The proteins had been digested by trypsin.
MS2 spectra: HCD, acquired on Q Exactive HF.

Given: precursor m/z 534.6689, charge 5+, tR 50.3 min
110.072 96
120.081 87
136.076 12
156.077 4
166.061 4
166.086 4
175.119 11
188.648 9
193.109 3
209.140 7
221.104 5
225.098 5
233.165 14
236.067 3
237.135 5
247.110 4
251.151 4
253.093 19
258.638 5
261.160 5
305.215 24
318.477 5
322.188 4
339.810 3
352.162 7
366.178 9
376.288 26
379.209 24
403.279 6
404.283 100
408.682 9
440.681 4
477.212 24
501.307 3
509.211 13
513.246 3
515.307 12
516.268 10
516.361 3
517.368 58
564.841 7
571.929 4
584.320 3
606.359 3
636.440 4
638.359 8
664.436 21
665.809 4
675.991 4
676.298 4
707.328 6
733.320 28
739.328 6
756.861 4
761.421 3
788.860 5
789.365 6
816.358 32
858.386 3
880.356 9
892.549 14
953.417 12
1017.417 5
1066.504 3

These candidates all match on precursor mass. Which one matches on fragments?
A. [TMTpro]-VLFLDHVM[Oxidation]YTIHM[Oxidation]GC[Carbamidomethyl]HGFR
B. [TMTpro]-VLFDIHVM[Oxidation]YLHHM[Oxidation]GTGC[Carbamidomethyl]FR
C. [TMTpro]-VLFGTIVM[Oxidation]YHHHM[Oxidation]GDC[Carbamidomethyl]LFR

Select A ([TMTpro]-VLFLDHVM[Oxidation]YTIHM[Oxidation]GC[Carbamidomethyl]HGFR). In terms of matched b and y ions, the counts are 19 for A, 9 for B and 5 for C.

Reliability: secure, 99%
Peak labels: 110.072 imm H; 120.081 imm F; 136.076 imm Y; 175.119 y1; 209.140 internal-HV-CO; 225.098 internal-DH-CO; 233.165 internal-LF-CO; 237.135 internal-HV; 247.110 internal-VM[Oxidation]; 251.151 internal-IH; 253.093 internal-DH; 258.638 y4 2+; 261.160 internal-LF; 305.215 cleaved tag; 322.188 y2; 339.810 y8 3+; 352.162 internal-DHV; 366.178 internal-LDH; 376.288 a1; 379.209 y3; 404.283 b1; 408.682 y7-CH4SO 2+; 440.681 y7 2+; 477.212 y8-CH4SO 2+; 509.211 y8 2+; 513.246 internal-FLDH; 515.307 b6 2+; 516.268 y4; 517.368 b2; 564.841 b7 2+; 636.440 a3; 638.359 b8 2+; 664.436 b3; 676.298 y5; 733.320 y6; 816.358 y7-CH4SO; 880.356 y7; 892.549 b5; 953.417 y8-CH4SO; 1017.417 y8; 1066.504 y9-CH4SO